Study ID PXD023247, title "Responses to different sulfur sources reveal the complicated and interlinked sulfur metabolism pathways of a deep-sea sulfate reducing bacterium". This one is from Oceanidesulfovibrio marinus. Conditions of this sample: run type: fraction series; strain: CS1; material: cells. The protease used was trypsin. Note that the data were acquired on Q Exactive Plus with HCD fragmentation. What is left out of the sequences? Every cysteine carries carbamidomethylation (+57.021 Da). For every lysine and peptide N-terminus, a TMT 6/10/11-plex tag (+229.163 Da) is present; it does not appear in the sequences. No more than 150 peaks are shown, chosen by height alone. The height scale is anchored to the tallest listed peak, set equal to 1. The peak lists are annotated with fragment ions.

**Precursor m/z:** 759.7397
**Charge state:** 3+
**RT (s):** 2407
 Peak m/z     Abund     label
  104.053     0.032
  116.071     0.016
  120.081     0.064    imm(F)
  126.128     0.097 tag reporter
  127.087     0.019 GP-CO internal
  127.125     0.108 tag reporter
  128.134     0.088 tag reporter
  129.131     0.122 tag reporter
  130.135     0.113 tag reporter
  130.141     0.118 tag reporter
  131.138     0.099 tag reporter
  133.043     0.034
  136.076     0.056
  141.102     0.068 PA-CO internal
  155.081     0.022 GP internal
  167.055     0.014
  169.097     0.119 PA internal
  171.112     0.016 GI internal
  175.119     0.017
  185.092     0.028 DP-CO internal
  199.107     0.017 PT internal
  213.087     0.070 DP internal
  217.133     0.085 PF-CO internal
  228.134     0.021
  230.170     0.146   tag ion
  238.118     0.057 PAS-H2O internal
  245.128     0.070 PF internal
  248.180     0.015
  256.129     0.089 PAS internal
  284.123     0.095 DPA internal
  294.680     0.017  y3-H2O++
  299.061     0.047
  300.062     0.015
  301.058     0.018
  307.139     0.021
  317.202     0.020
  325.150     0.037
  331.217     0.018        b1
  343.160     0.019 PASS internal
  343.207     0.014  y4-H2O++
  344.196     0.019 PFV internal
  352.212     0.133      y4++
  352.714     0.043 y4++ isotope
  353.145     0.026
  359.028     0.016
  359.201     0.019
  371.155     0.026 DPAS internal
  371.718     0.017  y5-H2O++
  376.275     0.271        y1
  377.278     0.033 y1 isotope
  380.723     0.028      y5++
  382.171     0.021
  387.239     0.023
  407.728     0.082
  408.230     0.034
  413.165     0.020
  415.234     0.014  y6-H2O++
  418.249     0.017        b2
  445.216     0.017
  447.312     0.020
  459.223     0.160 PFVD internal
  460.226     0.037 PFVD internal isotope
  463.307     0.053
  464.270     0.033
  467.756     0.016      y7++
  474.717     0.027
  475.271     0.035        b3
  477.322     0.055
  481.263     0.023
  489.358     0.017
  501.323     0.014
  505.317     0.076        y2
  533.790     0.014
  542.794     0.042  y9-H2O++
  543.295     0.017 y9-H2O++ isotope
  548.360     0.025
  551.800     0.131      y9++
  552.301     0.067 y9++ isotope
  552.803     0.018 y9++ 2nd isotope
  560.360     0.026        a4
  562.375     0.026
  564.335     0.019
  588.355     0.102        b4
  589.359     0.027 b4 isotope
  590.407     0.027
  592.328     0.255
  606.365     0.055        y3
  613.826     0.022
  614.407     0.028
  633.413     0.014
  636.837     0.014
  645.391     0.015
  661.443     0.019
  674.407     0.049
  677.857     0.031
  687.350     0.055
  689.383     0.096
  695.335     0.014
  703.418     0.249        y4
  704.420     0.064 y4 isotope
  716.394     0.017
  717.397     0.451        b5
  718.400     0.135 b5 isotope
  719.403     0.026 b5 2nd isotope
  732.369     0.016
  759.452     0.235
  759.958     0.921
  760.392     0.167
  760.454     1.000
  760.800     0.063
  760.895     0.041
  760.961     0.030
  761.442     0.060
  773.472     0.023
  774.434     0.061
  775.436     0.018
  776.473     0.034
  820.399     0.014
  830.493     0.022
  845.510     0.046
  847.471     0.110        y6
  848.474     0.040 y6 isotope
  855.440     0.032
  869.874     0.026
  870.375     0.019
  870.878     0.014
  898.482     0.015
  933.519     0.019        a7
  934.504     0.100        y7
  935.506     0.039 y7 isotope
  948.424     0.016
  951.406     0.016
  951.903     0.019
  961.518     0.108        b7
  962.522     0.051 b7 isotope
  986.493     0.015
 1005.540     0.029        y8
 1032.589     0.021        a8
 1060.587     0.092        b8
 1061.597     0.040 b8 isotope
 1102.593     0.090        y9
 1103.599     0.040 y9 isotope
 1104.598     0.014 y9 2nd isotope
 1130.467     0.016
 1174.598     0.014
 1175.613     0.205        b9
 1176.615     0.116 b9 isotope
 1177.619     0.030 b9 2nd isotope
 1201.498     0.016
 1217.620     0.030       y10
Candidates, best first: {"TSGIEPFVDPASSGPTEK": "secure, 99%"}
Modified residues: only the fixed ones; Formula: C95[13C]8H163N21[15N]2O34; Error: +1.4 ppm; Intensity explained: 54%; Bonds covered: 16 of 17; Precursor neutral mass: 2276.197 Da; Cleavage: one end was not made by the enzyme